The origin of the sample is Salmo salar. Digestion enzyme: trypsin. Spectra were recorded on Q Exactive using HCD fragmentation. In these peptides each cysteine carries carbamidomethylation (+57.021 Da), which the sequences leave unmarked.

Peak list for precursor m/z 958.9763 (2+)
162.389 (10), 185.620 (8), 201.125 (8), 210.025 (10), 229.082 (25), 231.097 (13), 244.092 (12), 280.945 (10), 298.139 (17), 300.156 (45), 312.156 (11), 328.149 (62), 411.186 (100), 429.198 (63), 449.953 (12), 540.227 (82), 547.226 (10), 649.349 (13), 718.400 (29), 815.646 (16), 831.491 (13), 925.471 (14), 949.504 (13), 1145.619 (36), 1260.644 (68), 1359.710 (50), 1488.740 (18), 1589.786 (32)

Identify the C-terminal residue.
That is lysine (K).

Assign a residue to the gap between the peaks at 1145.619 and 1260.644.
Gap: 115.025 | Match: aspartate (D) | Residue mass: 115.027

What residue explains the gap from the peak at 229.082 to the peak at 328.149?
The spacing of 99.067 matches valine (V), whose residue mass is 99.068.

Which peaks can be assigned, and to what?
y6 = 718.400, y7 = 831.491, y10 = 1145.619, y11 = 1260.644, y12 = 1359.710, y13 = 1488.740, y14 = 1589.786, b2 = 229.082, b3 = 328.149, b4 = 429.198, b4-H2O = 411.186, b5-H2O = 540.227, a3 = 300.156, internal-VT = 201.125, internal-TE = 231.097, internal-NE = 244.092

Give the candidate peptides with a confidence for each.
#1 (+42.01)-ADVTEVDANELSKNELK, 99%

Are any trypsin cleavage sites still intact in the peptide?
1 found, after K13.

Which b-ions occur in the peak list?
b2, b3 and b4.